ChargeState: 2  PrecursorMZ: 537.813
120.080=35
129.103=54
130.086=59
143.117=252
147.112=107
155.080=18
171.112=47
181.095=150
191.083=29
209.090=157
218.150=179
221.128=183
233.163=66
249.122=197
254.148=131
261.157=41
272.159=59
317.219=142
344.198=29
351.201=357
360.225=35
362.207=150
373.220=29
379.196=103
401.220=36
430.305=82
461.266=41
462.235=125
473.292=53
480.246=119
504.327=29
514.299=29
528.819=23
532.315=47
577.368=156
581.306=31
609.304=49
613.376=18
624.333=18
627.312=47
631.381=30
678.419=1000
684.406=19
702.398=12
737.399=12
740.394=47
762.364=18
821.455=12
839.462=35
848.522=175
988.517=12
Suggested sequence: EPGITFLVAK - very high, 99%
Formula: C51H83N11O14
Theoretical neutral mass: 1073.6121 Da
Matched intensity: 77%
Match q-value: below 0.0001
Measured neutral mass: 1073.611 Da
Peak annotations:
120.080=35 imm(F)
129.103=54 y1-18
130.086=59 y1-17
143.117=252 int. GI-28
147.112=107 y1
155.080=18 int. PG
171.112=47 int. GI
181.095=150 ?
191.083=29 ?
209.090=157 b2-18
218.150=179 y2
221.128=183 int. TF-28
233.163=66 int. FL-28
249.122=197 int. TF
254.148=131 int. GIT-18
261.157=41 int. FL
272.159=59 int. GIT
317.219=142 y3
344.198=29 int. ITF-18
351.201=357 ?
360.225=35 int. FLV
362.207=150 int. ITF
373.220=29 ?
379.196=103 b4-18
401.220=36 ?
430.305=82 y4
461.266=41 ?
462.235=125 ?
473.292=53 y9^2
480.246=119 b5-18
504.327=29 ?
514.299=29 ?
528.819=23 ?
532.315=47 ?
577.368=156 y5
581.306=31 ?
609.304=49 ?
613.376=18 ?
624.333=18 ?
627.312=47 b6-18
631.381=30 ?
678.419=1000 y6
684.406=19 ?
702.398=12 ?
737.399=12 ?
740.394=47 b7-18
762.364=18 ?
821.455=12 ?
839.462=35 b8-18
848.522=175 y8
988.517=12 ?

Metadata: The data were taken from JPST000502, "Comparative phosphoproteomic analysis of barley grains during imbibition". Conditions of this sample: organism: Hordeum vulgare; strain: Golden Promise; material: embryo; extract: phosphopeptide enrichment (HAMMOC, titania). Protein cleavage by trypsin. Instrument for these spectra: TripleTOF 5600.